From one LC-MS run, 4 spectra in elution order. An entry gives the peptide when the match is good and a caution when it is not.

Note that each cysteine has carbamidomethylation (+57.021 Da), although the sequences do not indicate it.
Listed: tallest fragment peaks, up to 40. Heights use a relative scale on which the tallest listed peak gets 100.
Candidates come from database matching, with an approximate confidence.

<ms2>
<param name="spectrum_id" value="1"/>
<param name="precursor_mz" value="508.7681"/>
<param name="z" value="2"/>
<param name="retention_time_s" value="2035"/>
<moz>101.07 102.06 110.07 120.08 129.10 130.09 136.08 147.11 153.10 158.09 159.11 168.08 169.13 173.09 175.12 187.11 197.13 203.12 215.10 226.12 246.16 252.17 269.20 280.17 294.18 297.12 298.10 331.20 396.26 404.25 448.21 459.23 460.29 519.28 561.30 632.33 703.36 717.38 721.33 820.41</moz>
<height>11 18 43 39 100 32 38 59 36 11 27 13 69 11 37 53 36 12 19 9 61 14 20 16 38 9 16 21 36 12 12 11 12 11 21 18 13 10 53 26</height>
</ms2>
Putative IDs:
1. VPVSDDGTVK (prob. 0.95)
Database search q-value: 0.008
Assigned peaks:
mz,ion
129.10,y1-H2O
169.13,a2
147.11,y1
721.33,y7
197.13,b2
130.09,y1-NH3
820.41,y8
404.25,y4
459.23,y9^2
519.28,y5

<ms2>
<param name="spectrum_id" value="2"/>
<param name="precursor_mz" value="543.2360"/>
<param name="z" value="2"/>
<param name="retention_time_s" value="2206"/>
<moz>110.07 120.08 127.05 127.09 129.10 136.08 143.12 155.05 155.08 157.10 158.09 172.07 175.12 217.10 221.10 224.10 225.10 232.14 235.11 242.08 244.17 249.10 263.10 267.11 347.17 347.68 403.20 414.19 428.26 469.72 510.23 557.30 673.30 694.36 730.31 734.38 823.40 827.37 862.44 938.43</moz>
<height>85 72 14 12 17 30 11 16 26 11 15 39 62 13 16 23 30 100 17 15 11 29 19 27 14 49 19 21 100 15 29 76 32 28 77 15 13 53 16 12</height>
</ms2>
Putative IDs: none found
Some peaks fit a peptide that may have been co-isolated: FDEHEGPVR/2 at m/z 543.25, with y1 175.12, b2 263.10, y4 428.26, y5 557.30, y6 694.36, y7 823.40, y8 938.43

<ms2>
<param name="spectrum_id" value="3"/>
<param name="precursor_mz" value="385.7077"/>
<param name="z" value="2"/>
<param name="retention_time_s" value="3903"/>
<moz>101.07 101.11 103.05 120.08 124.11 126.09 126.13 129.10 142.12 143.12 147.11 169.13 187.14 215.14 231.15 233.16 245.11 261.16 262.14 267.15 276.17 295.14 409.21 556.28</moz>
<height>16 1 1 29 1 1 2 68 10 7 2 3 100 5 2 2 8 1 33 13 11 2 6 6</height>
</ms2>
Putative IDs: unassigned

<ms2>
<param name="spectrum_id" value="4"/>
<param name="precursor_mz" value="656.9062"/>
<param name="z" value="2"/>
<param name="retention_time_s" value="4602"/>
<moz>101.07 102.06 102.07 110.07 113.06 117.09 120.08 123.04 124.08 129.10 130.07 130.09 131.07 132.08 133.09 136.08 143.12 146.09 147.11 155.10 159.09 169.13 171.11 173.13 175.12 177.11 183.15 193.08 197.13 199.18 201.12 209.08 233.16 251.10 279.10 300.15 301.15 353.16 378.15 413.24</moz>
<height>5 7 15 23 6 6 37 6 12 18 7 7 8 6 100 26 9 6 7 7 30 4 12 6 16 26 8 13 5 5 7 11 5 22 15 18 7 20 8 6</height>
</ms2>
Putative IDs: no reliable match

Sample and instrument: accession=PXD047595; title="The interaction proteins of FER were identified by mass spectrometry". Sample organism: Arabidopsis thaliana. The peptides result from digestion with trypsin. The instrument was Q Exactive Plus, and the fragmentation method was HCD.